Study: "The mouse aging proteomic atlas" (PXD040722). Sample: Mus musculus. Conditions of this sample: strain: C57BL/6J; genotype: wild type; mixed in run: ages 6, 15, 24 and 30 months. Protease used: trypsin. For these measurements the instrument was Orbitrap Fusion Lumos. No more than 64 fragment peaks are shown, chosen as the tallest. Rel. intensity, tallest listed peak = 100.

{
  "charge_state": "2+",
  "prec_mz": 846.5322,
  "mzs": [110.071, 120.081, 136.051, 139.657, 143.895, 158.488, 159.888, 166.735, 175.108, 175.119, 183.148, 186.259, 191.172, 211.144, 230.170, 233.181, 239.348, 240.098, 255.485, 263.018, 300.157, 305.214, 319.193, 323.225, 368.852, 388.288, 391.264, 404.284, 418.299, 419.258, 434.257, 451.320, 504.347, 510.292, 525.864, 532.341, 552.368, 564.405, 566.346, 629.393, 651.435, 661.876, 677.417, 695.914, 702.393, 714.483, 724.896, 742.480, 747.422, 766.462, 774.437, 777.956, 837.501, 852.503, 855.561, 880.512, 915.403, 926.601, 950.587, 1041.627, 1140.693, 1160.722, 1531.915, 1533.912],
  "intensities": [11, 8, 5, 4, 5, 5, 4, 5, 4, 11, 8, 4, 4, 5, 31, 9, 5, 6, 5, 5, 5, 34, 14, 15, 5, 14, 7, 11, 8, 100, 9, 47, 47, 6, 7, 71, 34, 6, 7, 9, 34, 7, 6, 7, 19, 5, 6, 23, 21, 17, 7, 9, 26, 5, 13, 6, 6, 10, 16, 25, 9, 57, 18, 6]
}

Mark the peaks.
451.320 y1
566.346 y2
837.501 y5
419.258 y5^2+
950.587 y6
1160.722 y8
404.284 b1
532.341 b2
629.393 b3
742.480 b4
855.561 b5
504.347 a2
714.483 a4
183.148 internal-PL-CO
211.144 internal-PL
305.214 cleaved tag

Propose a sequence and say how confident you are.
(tmtpro)-VQPLLISADK(tmtpro)
Match confidence: 99%
Competing matches: n/a

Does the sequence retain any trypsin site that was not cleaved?
None present.

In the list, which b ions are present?
b1, b2, b3, b4 and b5.

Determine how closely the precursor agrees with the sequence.
The m/z should be 846.5312 in theory, so the error is +1.2 ppm.